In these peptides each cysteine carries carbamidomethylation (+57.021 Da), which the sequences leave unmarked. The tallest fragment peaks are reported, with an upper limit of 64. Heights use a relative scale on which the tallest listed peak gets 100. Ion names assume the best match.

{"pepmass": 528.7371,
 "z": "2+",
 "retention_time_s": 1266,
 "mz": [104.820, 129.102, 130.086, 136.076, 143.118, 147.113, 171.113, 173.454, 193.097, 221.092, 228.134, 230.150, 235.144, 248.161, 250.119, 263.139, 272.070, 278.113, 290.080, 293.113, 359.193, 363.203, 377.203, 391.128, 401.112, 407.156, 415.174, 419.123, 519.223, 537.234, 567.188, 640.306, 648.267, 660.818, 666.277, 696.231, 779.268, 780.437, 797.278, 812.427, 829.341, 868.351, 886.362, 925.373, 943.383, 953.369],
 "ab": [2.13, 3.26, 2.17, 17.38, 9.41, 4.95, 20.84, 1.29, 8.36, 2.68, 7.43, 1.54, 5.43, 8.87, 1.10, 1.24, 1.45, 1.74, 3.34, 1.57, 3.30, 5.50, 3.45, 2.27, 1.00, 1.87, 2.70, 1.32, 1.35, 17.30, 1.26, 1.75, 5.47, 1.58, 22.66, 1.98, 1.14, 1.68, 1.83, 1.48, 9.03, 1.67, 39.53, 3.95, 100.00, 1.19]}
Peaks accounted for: 147.113 [y(1)], 248.161 [y(2)], 377.203 [y(3)], 537.234 [y(4)], 666.277 [y(5)], 829.341 [y(6)], 415.174 [y(6)^2], 886.362 [y(7)], 943.383 [y(8)], 171.113 [b(2)], 228.134 [b(3)], 129.102 [y(1)-18], 130.086 [y(1)-17], 230.150 [y(2)-18], 359.193 [y(3)-18], 519.223 [y(4)-18], 648.267 [y(5)-18], 868.351 [y(7)-18], 925.373 [y(8)-18], 143.118 [a(2)], 193.097 [int(GY-28)], 221.092 [int(GY)], 272.070 [int(EC-18)], 278.113 [int(GGY)], 290.080 [int(EC)], 293.113 [int(YE)], 391.128 [int(CET)], 401.112 [int(ECE-18)], 407.156 [int(GGYE)], 419.123 [int(ECE)], 136.076 [imm Y]
Assignment: LGGYECETK 99%
Modifications: only the fixed ones
Calculated mass: 1055.4594 Da
Share of listed intensity explained: 91%
Cleavages seen: 8 of 8
From protein: CTP synthase (pyrG, A0AA86E141)
Residues: 445-453
Organism: Sulfurospirillum multivorans
Observed mass: 1055.460 Da

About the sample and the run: Species in the dataset: Sulfurospirillum multivorans and Sulfurospirillum cavolei NBRC 109482. Proteolysis: trypsin. The instrument in this experiment was Orbitrap Fusion; ions were fragmented by HCD.